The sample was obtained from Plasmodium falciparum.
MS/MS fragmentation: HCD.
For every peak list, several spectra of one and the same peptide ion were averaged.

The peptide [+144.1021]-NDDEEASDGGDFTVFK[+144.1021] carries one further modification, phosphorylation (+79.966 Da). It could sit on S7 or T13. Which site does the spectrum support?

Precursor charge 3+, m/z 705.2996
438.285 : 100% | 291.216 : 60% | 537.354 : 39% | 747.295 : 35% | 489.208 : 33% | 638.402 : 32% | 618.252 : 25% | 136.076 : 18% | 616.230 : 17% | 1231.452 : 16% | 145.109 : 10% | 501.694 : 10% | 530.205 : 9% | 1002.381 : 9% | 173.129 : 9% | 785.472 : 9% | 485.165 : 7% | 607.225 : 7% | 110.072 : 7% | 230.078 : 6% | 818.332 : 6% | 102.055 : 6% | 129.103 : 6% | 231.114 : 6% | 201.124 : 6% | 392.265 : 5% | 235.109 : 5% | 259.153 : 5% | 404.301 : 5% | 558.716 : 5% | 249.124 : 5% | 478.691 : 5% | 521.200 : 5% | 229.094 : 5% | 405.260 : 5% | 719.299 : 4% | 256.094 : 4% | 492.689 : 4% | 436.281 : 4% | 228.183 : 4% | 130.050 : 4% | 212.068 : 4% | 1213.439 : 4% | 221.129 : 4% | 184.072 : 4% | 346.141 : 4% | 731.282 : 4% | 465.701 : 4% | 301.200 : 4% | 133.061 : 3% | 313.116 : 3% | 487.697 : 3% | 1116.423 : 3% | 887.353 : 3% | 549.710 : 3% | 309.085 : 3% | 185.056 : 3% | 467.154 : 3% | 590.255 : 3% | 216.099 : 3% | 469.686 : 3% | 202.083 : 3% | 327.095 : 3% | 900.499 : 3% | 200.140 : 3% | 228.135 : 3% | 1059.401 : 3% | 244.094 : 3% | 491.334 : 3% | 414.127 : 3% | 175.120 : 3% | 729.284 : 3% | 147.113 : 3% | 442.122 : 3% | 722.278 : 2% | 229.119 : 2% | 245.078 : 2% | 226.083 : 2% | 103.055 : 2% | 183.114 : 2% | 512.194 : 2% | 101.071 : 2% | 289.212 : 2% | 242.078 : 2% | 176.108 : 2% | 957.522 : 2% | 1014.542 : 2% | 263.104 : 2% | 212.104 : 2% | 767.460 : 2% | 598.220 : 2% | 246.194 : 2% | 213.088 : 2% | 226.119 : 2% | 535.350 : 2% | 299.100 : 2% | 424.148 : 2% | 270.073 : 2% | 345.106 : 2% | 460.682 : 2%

y4 at 638.402, y5 at 785.472 and y6 at 900.499 will fit S7 but will not fit T13. The site of modification is S7; the peptide is [+144.1021]-NDDEEAS[+79.9663]DGGDFTVFK[+144.1021].

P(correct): 0.99
Marked peaks:
* 438.285 = y2
* 291.216 = y1
* 537.354 = y3
* 747.295 = b5
* 489.208 = b3
* 638.402 = y4
* 618.252 = b4
* 1231.452 = b11-H3PO4
* 145.109 = tag ion
* 1002.381 = b8-H3PO4
* 173.129 = int(TV-CO)
* 785.472 = y5
* 230.078 = int(DGG)
* 818.332 = b6
* 102.055 = imm E
* 231.114 = int(FT-H2O)
* 201.124 = int(TV)
* 235.109 = int(DF-CO)
* 259.153 = b1
* 249.124 = int(FT)
* 719.299 = a5
* 221.129 = int(FT-CO)
* 1116.423 = b10-H3PO4
* 887.353 = b7-H3PO4
* 590.255 = a4
* 900.499 = y6
* 1059.401 = b9-H3PO4
* 729.284 = b5-H2O
* 245.078 = int(DE)
* 183.114 = int(TV-H2O)
* 957.522 = y7
* 1014.542 = y8
* 263.104 = int(DF)
* 767.460 = y5-H2O
* 345.106 = int(DGGD)